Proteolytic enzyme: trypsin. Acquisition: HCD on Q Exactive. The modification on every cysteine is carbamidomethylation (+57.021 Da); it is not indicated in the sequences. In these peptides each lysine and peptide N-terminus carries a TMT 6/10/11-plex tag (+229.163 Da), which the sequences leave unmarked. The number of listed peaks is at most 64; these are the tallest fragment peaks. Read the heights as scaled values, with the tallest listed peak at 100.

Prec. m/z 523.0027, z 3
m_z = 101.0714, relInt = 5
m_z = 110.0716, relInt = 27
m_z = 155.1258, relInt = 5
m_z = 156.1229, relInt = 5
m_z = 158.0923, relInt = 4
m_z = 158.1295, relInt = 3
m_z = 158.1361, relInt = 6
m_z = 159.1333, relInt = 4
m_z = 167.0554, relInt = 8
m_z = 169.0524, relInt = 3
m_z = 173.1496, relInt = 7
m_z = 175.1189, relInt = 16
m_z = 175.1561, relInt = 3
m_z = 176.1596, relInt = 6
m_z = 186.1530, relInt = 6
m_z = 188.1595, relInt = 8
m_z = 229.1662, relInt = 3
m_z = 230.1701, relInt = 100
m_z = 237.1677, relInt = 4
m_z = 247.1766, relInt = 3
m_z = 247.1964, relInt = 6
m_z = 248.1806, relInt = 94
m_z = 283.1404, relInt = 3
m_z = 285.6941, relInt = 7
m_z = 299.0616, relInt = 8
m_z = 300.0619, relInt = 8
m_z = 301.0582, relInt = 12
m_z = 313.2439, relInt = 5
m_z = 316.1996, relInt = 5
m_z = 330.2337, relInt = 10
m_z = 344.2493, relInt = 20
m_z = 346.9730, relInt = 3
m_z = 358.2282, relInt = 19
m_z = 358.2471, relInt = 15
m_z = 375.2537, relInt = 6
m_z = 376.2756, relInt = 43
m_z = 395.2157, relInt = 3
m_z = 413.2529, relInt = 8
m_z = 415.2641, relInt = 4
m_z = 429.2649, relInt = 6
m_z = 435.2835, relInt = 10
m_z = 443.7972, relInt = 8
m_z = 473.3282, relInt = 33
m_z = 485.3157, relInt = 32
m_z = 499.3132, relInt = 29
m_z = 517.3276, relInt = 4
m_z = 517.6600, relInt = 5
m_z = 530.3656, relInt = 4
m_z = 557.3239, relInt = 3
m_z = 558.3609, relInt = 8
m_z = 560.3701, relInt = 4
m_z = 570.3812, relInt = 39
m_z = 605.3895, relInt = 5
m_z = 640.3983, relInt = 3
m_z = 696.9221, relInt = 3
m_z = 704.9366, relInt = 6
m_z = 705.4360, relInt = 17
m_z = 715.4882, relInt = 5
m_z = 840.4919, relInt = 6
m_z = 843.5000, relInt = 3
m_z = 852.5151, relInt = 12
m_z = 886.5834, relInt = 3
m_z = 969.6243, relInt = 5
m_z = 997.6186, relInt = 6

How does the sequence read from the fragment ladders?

The neutral mass of the precursor (m/z 523.0027, 3+) is 1565.986 Da.

Here is the y series, read from the C-terminus and starting from water plus a proton (19.018):
y1 376.2756: +357.2578 = K(+229.16)
y2 473.3282: +97.0526 = P
y3 570.3812: +97.0530 = P
y 852.5151: +282.1339 = an unread stretch
Going from the last y ion to the whole peptide (MH+): 714.48 = a gap consistent with K(+229.16) + Q, after taking off the terminal +229.16

b series read N-terminus first; origin at a proton (1.007):
b1 358.2282: +357.2209 = Q with the terminal +229.16
b2 715.4882: +357.2600 = K(+229.16)
b 997.6186: +282.1304 = an unread stretch
Delta (MH+ - H2O - last b): 551.36 = an unread stretch

Together the steps give QK[282.1304]PPK, with each open stretch written as its mass.

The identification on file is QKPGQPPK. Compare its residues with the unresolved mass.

Gap 282.1304 -> PGQ (282.133)
Total: 1565.986 Da calculated, 1565.986 Da from the precursor.

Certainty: high
Identified fragments:
m/z 230.17: whole tag
m/z 376.28: y1
m/z 570.38: y3
m/z 473.33: y2
m/z 499.31: b5++
m/z 358.23: b1
m/z 358.25: b2++
m/z 852.52: y6
m/z 435.28: b4++
m/z 330.23: a1
m/z 285.69: y3++
m/z 997.62: b5
m/z 715.49: b2
m/z 605.39: y7++
m/z 101.07: immonium Q
m/z 969.62: a5
m/z 517.66: precursor-NH3+++ isotope
m/z 517.33: precursor-NH3+++
m/z 237.17: y2++
m/z 283.14: int PGQ
m/z 640.40: int KPGQ